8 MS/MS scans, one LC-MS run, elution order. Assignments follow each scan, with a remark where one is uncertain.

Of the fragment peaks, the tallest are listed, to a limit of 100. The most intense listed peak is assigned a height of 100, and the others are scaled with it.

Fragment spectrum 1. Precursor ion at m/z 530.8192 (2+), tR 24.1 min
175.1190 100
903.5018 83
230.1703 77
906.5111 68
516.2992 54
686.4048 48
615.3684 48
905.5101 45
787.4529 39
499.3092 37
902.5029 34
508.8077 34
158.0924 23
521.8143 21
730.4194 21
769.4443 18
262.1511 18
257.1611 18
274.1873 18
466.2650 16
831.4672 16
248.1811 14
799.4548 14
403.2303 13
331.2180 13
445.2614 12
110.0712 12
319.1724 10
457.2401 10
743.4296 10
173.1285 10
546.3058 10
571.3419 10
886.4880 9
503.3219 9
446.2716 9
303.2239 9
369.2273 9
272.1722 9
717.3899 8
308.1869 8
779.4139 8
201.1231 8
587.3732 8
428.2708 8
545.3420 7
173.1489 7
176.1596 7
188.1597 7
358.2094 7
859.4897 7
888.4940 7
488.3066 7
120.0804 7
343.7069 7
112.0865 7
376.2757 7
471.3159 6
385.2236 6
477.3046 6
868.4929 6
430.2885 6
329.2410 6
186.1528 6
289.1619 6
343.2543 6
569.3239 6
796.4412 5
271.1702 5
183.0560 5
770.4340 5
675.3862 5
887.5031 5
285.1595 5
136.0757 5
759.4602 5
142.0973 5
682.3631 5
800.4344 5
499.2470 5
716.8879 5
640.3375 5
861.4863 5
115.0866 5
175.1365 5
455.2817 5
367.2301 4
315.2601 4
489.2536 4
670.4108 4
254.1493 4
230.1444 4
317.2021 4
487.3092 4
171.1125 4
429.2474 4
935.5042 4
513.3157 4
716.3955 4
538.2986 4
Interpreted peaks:
175.1190: y1 +R
274.1873: y2 +V
446.2716: y4 +AT
545.3420: y5 +V
730.4194: y7 +NA
331.2180: b1 +[TMT6plex]-T
445.2614: b2 +N
516.2992: b3 +A
615.3684: b4 +V
686.4048: b5 +A
787.4529: b6 +T
158.0924: y1-NH3
257.1611: y2-NH3
358.2094: y3-NH3
429.2474: y4-NH3
769.4443: b6-H2O
303.2239: a1
488.3066: a3
587.3732: a4
759.4602: a6
521.8143: precursor-H2O²⁺
112.0865: immonium R-NH3
230.1703: cleaved tag
Suggested sequence: [TMT6plex]-TNAVATVR
Confidence in the match: 99%
Not ruled out: none
Chemical formula: C42[13C]4H82N13[15N]O14; Order taken from the database: none

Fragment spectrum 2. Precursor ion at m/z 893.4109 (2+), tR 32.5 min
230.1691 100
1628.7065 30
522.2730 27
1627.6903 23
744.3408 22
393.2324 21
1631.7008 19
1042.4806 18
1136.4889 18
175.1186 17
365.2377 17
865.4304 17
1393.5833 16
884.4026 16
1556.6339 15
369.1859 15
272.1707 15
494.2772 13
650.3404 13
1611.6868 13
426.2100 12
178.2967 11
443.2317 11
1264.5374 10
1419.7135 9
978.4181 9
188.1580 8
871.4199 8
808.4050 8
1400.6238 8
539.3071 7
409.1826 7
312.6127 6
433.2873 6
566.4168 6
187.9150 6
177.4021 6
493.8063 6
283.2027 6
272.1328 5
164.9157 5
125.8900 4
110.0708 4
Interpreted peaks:
175.1186: y1 +R
443.2317: y4 +GPN
978.4181: y8
1136.4889: y10 +GT
1264.5374: y11 +Q
1393.5833: y12 +E
393.2324: b1 +[TMT6plex]-Y
522.2730: b2 +E
650.3404: b3 +Q
808.4050: b5 +GT
865.4304: b6 +G
1400.6238: b10
1611.6868: b12 +PN
272.1328: y2-NH3
369.1859: y3-NH3
426.2100: y4-NH3
744.3408: y6-NH3
365.2377: a1
494.2772: a2
884.4026: precursor-H2O²⁺
230.1691: cleaved tag
Suggested sequence: [TMT6plex]-YEQGTGC[Carbamidomethyl]W[Trp->Kynurenin]QGPNR
Confidence in the match: 85%
Not ruled out: other - 15%
Chemical formula: C72[13C]4H113N22[15N]O25S; Order taken from the database: G4-T5, C7-Q9, P11-N12

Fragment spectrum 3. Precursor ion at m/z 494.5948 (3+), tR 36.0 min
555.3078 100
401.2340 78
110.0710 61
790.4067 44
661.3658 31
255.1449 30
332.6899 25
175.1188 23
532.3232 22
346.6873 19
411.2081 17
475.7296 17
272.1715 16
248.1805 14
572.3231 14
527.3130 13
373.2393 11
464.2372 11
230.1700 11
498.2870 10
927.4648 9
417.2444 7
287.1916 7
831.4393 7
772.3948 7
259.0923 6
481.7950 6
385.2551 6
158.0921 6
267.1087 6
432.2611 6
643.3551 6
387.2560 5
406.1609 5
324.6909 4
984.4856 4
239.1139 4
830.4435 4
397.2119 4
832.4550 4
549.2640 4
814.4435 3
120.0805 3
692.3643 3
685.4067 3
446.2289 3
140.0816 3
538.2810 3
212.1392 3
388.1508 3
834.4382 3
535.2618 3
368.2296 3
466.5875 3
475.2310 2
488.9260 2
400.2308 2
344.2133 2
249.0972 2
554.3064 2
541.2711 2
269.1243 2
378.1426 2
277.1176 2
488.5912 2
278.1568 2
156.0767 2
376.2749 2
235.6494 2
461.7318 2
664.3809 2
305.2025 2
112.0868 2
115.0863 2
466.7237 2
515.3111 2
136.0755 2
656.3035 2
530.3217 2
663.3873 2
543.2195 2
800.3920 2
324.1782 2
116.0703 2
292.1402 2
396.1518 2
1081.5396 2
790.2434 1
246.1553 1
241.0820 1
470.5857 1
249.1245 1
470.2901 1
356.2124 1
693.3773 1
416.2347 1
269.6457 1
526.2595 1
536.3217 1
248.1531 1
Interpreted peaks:
175.1188: y1 +R
272.1715: y2 +P
385.2551: y3 +L
532.3232: y4 +F
661.3658: y5 +E
790.4067: y6 +E
927.4648: y7 +H
464.2372: y7²⁺
984.4856: y8 +G
1081.5396: y9 +P
541.2711: y9²⁺
287.1916: b1 +[TMT6plex]-G
401.2340: b2 +N
498.2870: b3 +P
555.3078: b4 +G
692.3643: b5 +H
346.6873: b5²⁺
411.2081: b6²⁺ +E
475.7296: b7²⁺ +E
549.2640: b8²⁺ +F
158.0921: y1-NH3
255.1449: y2-NH3
368.2296: y3-NH3
643.3551: y5-H2O
772.3948: y6-H2O
538.2810: b4-NH3
466.7237: b7-H2O²⁺
373.2393: a2
470.2901: a3
527.3130: a4
488.5912: precursor-H2O³⁺
239.1139: internal HE-CO
241.0820: internal EE-H2O
249.0972: internal HE-H2O
249.1245: internal EF-CO
259.0923: internal EE
267.1087: internal HE
269.1243: internal NPG
277.1176: internal EF
292.1402: internal PGH
378.1426: internal HEE-H2O
388.1508: internal EEF-H2O
396.1518: internal HEE
406.1609: internal EEF
543.2195: internal HEEF
110.0710: immonium H
112.0868: immonium R-NH3
120.0805: immonium F
230.1700: cleaved tag
488.9260: precursor-H2O³⁺ 13C
Suggested sequence: [TMT6plex]-GNPGHEEFLPR
Confidence in the match: 99%
Not ruled out: none
Chemical formula: C63[13C]4H101N18[15N]O19; Order taken from the database: none

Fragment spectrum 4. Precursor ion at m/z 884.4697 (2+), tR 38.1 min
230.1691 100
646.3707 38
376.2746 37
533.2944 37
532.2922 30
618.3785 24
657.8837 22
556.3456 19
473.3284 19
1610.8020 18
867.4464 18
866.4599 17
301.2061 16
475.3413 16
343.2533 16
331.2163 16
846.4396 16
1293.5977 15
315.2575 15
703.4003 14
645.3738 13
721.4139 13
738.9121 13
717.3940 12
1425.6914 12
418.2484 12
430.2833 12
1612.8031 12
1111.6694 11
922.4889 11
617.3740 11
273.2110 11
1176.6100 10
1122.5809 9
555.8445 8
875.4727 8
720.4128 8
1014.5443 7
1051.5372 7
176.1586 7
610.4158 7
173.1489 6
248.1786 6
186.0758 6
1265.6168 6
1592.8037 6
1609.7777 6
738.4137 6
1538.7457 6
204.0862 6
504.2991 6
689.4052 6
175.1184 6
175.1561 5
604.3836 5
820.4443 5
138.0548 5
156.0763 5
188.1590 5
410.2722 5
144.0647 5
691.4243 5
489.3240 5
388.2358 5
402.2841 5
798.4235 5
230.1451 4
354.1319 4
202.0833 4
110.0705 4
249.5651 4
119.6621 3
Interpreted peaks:
376.2746: y1 +K[TMT6plex]
475.3413: y2 +V
604.3836: y3 +E
691.4243: y4 +S
922.4889: y7 +SGS
1051.5372: y8 +E
1122.5809: y9 +A
1425.6914: y12 +SSE
343.2533: b1 +[TMT6plex]-L
430.2833: b2 +S
646.3707: b4 +SE
717.3940: b5 +A
846.4396: b6 +E
1293.5977: b11
315.2575: a1
402.2841: a2
489.3240: a3
689.4052: a5
875.4727: precursor-H2O²⁺
230.1691: cleaved tag
Suggested sequence: [TMT6plex]-LSSEAESGSSEVK[TMT6plex]
Confidence in the match: 99%
Not ruled out: none
Chemical formula: C68[13C]8H128N16[15N]2O29; Order taken from the database: S3-E4, S7-S9

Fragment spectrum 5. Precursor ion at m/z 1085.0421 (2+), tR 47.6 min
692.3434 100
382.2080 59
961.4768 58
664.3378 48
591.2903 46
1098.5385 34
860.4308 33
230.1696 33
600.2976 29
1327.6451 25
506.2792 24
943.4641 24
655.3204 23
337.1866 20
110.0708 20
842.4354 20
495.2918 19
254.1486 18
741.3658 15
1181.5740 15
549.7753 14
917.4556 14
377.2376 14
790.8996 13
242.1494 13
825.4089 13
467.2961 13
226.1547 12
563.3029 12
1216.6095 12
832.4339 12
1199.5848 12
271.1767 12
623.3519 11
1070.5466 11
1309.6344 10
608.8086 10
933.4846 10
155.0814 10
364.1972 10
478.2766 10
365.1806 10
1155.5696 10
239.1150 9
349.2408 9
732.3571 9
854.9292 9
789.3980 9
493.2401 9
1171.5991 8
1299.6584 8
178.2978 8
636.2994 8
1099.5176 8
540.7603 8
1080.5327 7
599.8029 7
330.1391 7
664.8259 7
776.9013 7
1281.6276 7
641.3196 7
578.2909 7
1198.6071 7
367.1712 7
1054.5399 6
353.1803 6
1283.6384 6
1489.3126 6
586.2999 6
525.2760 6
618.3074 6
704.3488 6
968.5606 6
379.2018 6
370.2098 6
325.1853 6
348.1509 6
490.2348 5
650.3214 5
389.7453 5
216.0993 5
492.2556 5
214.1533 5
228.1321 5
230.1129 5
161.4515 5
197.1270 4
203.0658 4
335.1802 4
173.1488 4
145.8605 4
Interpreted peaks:
348.1509: y3 +QSN
842.4354: y8
1309.6344: y12
655.3204: y12²⁺
377.2376: b1 +[TMT6plex]-F
506.2792: b2 +E
563.3029: b3 +G
692.3434: b4 +E
789.3980: b5 +P
860.4308: b6 +A
961.4768: b7 +T
1098.5385: b8 +H
1199.5848: b9 +T
600.2976: b9²⁺
1327.6451: b10 +Q
741.3658: b12²⁺ +PG
790.8996: b13²⁺ +V
854.9292: b14²⁺ +Q
203.0658: y2-NH3
330.1391: y3-H2O
825.4089: y8-NH3
943.4641: b7-H2O
1080.5327: b8-H2O
1181.5740: b9-H2O
591.2903: b9-H2O²⁺
704.3488: b11-NH3²⁺
732.3571: b12-H2O²⁺
349.2408: a1
832.4339: a6
933.4846: a7
1070.5466: a8
1171.5991: a9
1299.6584: a10
155.0814: internal PG
214.1533: internal QL-CO
216.0993: internal QS
228.1321: internal VQ
230.1129: internal TQ
239.1150: internal TH
242.1494: internal QL
254.1486: internal PGV
367.1712: internal HTQ
370.2098: internal QLQ
382.2080: internal QPGV
495.2918: internal PGVQL
623.3519: internal PGVQLQ
110.0708: immonium H
230.1696: cleaved tag
Suggested sequence: [TMT6plex]-FEGEPATHTQPGVQLQSN
Confidence in the match: 99%
Not ruled out: none
Chemical formula: C91[13C]4H146N25[15N]O32; Order taken from the database: P11-G12, Q16-N18

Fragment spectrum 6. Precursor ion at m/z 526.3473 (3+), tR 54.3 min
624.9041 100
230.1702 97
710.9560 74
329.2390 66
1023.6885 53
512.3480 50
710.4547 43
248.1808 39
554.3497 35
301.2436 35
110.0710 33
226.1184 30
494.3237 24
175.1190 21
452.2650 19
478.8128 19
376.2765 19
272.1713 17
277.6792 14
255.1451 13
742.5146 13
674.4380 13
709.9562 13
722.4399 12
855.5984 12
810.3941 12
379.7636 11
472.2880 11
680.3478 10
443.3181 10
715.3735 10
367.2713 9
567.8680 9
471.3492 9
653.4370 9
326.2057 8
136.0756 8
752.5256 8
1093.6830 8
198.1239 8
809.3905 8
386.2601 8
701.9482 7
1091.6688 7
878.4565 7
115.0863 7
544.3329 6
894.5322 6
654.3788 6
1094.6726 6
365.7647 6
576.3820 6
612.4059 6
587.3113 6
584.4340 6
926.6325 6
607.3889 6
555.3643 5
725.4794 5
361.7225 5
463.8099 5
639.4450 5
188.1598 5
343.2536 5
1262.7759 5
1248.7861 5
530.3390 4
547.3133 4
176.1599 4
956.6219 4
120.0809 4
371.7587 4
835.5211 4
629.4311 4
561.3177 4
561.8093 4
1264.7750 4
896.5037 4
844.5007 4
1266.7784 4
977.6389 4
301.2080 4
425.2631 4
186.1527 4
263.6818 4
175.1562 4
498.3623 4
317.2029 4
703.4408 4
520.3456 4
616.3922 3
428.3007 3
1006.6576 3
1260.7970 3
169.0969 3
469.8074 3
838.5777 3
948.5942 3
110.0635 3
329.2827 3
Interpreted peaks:
175.1190: y1 +R
272.1713: y2 +P
629.4311: y3 +K[TMT6plex]
742.5146: y4 +L
371.7587: y4²⁺
855.5984: y5 +I
428.3007: y5²⁺
926.6325: y6 +A
1023.6885: y7 +P
512.3480: y7²⁺
576.3820: y8²⁺ +Q
624.9041: y9²⁺ +P
329.2390: b1 +[TMT6plex]-V
554.3497: b3 +PQ
722.4399: b5 +PA
835.5211: b6 +I
653.4370: b8²⁺ +LK[TMT6plex]
255.1451: y2-NH3
612.4059: y3-NH3
838.5777: y5-NH3
1006.6576: y7-NH3
567.8680: y8-NH3²⁺
616.3922: y9-NH3²⁺
301.2436: a1
520.3456: precursor-H2O³⁺
584.4340: internal ILK[TMT6plex]
752.5256: internal PAILK[TMT6plex]
230.1702: cleaved tag
Suggested sequence: [TMT6plex]-VPQPAILK[TMT6plex]PR
Confidence in the match: 99%
Not ruled out: none
Chemical formula: C68[13C]8H131N17[15N]2O16; Order taken from the database: none

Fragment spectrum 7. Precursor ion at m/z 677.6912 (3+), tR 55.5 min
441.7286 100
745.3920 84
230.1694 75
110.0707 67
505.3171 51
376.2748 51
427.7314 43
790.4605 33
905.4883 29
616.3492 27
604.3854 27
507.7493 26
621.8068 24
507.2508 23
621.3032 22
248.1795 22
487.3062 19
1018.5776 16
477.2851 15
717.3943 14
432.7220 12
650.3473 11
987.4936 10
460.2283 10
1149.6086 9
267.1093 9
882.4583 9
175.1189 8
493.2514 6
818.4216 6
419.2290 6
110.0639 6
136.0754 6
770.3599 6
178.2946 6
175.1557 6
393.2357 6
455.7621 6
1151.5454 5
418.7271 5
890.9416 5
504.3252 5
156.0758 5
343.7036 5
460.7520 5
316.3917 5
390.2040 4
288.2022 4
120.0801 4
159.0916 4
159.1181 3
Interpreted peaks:
376.2748: y1 +K[TMT6plex]
505.3171: y2 +E
604.3854: y3 +V
790.4605: y4 +W
905.4883: y5 +D
1018.5776: y6 +I
1149.6086: y7 +M
487.3062: b2 +K[TMT6plex]E
616.3492: b3 +E
745.3920: b4 +E
882.4583: b5 +H
441.7286: b5²⁺
507.2508: b6²⁺ +M
621.3032: b8²⁺ +ID
432.7220: b5-H2O²⁺
717.3943: a4
267.1093: internal EH
110.0707: immonium H
159.0916: immonium W
230.1694: cleaved tag
507.7493: b6²⁺ 13C
621.8068: b8²⁺ 13C
Suggested sequence: K[TMT6plex]EEEHMIDWVEK[TMT6plex]
Confidence in the match: 60%
Not ruled out: [TMT6plex]-KEEEHMIDWVEK[TMT6plex] - 40%
The doubt is over which residue is modified.

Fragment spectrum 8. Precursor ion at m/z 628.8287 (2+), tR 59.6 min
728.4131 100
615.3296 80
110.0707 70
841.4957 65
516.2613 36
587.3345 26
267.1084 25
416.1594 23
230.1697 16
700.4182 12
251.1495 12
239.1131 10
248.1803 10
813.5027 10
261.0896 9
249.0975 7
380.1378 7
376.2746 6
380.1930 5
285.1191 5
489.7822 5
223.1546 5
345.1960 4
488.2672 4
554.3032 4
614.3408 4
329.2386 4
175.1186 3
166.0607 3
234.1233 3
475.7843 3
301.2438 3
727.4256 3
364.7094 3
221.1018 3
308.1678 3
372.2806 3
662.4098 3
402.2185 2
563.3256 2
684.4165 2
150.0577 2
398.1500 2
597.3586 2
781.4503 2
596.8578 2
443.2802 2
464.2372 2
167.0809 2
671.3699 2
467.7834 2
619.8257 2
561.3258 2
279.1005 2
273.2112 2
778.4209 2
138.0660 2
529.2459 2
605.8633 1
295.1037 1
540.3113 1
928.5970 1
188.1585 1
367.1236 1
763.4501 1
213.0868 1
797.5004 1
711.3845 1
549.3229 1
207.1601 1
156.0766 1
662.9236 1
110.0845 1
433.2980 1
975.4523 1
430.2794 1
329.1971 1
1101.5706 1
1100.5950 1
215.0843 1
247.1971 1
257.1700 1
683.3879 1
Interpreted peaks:
150.0577: y1 +M
279.1005: y2 +E
416.1594: y3 +H
529.2459: y4 +L
345.1960: b1 +[TMT6plex]-D
402.2185: b2 +G
516.2613: b3 +N
615.3296: b4 +V
728.4131: b5 +L
841.4957: b6 +L
489.7822: b7²⁺ +H
554.3032: b8²⁺ +E
261.0896: y2-H2O
398.1500: y3-H2O
711.3845: b5-NH3
488.2672: a3
587.3345: a4
700.4182: a5
813.5027: a6
619.8257: precursor-H2O²⁺
223.1546: internal LH-CO
239.1131: internal HE-CO
249.0975: internal HE-H2O
251.1495: internal LH
267.1084: internal HE
380.1930: internal LHE
110.0707: immonium H
230.1697: cleaved tag
Suggested sequence: [TMT6plex]-DGNVLLHEM
Confidence in the match: 99%
Not ruled out: none
Chemical formula: C51[13C]4H90N13[15N]O17S; Order taken from the database: none

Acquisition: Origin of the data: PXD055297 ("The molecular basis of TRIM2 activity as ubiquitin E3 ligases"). Species listed for the study: Homo sapiens and Mus musculus. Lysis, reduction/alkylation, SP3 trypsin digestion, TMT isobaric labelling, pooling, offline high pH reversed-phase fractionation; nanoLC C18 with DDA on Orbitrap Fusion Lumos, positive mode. Conditions of this sample: method: TMT isobaric labelling, high pH reversed-phase fractionation, nanoLC-MS/MS DDA; fraction: fraction 7. Peptides were generated by digestion with trypsin. Fragmentation type: HCD.